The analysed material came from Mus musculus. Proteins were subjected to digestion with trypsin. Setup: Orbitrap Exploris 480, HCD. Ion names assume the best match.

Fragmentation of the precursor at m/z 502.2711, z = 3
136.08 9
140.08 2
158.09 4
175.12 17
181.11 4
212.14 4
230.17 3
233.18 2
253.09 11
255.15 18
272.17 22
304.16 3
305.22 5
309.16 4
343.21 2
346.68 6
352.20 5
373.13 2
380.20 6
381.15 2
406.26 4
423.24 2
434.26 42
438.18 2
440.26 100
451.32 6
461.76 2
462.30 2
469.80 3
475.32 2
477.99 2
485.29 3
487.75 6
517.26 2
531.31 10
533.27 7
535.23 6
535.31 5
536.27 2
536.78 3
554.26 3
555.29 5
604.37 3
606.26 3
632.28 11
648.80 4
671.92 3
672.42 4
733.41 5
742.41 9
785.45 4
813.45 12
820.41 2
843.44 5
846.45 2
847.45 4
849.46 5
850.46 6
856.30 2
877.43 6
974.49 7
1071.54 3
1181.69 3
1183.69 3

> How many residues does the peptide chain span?
12 amino acid residues.

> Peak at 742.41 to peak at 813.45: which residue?
Observed difference: 71.04. Matching residue: alanine (A). Residue mass: 71.04.

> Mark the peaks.
y1 175.12 | y2 272.17 | y3 343.21 | y4 440.26 | y5 555.29 | y6 2+ 346.68 | y8 820.41 | y9 877.43 | y10 974.49 | y10 2+ 487.75 | y11 1071.54 | y11 2+ 536.27 | b1 434.26 | b2 531.31 | b5 742.41 | b6 813.45 | b8 2+ 533.27 | y1-NH3 158.09 | y2-NH3 255.15 | y4-NH3 423.24 | a1 406.26 | a6 785.45 | HD internal 253.09 | PPGG internal 309.16 | PPGGA internal 380.20 | GAHD internal 381.15 | PPGGAH internal 517.26 | PGGAHD internal 535.23 | whole tag 305.22 | y11 2+ iso1 536.78

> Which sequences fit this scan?
[+304.2071]-EPPGGAHDPAPR
Assignment confidence: confident

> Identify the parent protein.
Voltage-dependent P/Q-type calcium channel subunit alpha-1A (Cacna1a, P97445), residues 2306 to 2317.

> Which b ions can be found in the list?
b1, b2, b5, b6 and b8.

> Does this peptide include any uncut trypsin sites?
There are none.